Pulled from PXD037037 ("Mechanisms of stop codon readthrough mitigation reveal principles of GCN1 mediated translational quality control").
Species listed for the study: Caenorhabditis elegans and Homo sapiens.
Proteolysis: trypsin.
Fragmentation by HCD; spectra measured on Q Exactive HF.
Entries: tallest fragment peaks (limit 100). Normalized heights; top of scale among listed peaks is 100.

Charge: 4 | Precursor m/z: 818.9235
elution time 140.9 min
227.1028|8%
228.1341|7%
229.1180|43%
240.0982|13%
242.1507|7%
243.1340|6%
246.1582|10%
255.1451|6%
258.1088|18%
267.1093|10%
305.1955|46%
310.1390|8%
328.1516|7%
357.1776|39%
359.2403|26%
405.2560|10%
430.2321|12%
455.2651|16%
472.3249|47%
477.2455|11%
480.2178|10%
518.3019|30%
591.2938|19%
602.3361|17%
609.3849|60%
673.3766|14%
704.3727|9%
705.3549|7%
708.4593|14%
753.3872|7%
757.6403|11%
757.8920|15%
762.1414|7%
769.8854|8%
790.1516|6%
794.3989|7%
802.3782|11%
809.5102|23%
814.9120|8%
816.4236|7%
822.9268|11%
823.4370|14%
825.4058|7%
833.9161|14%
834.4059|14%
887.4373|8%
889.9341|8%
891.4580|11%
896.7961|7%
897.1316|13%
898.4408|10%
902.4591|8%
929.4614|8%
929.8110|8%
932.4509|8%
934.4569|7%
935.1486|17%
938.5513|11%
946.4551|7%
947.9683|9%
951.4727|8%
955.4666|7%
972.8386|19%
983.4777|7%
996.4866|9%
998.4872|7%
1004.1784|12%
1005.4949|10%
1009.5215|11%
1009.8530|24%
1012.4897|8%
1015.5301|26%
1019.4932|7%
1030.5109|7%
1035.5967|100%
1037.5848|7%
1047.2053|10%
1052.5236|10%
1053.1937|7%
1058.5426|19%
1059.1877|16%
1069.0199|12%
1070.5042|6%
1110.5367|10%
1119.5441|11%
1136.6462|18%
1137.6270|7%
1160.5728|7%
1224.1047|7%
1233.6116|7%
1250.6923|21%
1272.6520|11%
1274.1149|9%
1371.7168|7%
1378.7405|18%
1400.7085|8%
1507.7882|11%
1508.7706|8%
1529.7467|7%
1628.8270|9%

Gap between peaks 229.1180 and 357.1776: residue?
They sit 128.0596 apart, and that matches glutamine (Q) (residue mass 128.0586).

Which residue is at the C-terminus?
Arginine, symbol R.

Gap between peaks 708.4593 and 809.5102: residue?
Observed difference: 101.0509. Matching residue: threonine (T). Residue mass: 101.0477.

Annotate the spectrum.
y2 +AR 246.1582
y3 +I 359.2403
y4 +L 472.3249
y5 +H 609.3849
y5++ 305.1955
y6 +V 708.4593
y7 +T 809.5102
y7++ 405.2560
y8 +E 938.5513
y9 +P 1035.5967
y9++ 518.3019
y10 +T 1136.6462
y11 +N 1250.6923
y12 +Q 1378.7405
y13 +E 1507.7882
y14++ +H 822.9268
y15++ +E 887.4373
y16++ +Q 951.4727
y22+++ 896.7961
y23+++ +D 935.1486
y24+++ +L 972.8386
y25+++ +Q 1015.5301
y26+++ +E 1058.5426
b2 +VE 229.1180
b3 +Q 357.1776
b11 1371.7168
b13 +QE 1628.8270
b13++ 814.9120
b15++ +HE 947.9683
b17++ +QN 1069.0199
b18++ +T 1119.5441
b23+++ 934.4569
b25+++ +LI 1009.8530
b18-H2O++ 1110.5367
b21-H2O++ 1274.1149
internal-PE 227.1028
internal-EQ-H2O 240.0982
internal-QL 242.1507
internal-EI 243.1340
internal-EQ 258.1088
internal-EH 267.1093
internal-TPE-H2O 310.1390
internal-TPE 328.1516
y22+++ iso1 897.1316

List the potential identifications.
VEQLDEIFRQIQEHEQNTPETVHLIAR
Posterior probability: 0.99

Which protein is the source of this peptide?
Vitellogenin-3 (vit-3, Q9N4J2, Caenorhabditis elegans), residues 330 to 356.